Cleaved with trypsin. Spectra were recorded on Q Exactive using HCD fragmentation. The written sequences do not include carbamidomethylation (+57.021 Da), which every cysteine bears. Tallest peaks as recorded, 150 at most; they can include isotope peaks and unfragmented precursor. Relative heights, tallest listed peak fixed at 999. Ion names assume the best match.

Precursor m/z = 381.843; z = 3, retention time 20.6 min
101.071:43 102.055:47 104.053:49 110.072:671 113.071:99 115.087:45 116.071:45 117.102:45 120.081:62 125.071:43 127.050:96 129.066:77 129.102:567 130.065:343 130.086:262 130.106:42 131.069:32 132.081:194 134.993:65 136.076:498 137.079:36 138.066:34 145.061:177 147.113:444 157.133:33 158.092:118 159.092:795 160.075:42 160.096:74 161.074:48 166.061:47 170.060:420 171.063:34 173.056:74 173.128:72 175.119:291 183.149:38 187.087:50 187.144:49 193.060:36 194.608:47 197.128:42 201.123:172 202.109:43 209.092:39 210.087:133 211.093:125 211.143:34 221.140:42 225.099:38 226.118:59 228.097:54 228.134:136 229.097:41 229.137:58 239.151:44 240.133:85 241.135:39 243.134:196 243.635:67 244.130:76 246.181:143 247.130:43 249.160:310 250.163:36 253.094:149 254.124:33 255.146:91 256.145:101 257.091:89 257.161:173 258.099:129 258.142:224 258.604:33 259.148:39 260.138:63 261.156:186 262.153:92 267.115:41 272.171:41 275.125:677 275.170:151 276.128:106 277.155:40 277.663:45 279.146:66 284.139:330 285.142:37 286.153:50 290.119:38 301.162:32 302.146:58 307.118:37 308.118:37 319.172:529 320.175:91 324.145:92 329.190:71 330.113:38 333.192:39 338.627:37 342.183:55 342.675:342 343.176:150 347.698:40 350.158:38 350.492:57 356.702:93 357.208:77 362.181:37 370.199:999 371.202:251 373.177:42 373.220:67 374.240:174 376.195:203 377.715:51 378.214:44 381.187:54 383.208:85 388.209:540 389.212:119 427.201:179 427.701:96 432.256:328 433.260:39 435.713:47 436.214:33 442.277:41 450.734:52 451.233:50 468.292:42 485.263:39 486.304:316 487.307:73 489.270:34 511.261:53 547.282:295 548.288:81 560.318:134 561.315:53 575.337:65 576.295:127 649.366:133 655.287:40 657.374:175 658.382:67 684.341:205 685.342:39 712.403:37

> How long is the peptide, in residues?
Peptide length = 10 residues.

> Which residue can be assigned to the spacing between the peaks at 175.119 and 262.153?
It works out to 87.034, which fits serine (S) (residue mass 87.032).

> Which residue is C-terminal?
Arginine, symbol R.

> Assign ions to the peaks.
175.12,y1 +R
262.15,y2 +S
319.17,y3 +G
432.26,y4 +I
547.28,y5 +D
684.34,y6 +H
342.68,y6^2+
435.71,y7^2+ +W
173.06,b2 +DG
158.09,y1-NH3
301.16,y3-H2O
302.15,y3-NH3
427.20,y7-NH3^2+
290.12,b5-H2O^2+
145.06,a2
110.07,imm H
159.09,imm W
160.10,imm W iso1
320.18,y3 iso1
343.18,y6^2+ iso1
427.70,y7-NH3^2+ iso1
433.26,y4 iso1
436.21,y7^2+ iso1
548.29,y5 iso1
685.34,y6 iso1

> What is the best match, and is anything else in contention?
1) DGTWHDIGSR, 99%

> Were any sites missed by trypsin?
None present.

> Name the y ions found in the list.
y1, y2, y3, y4, y5, y6 and y7.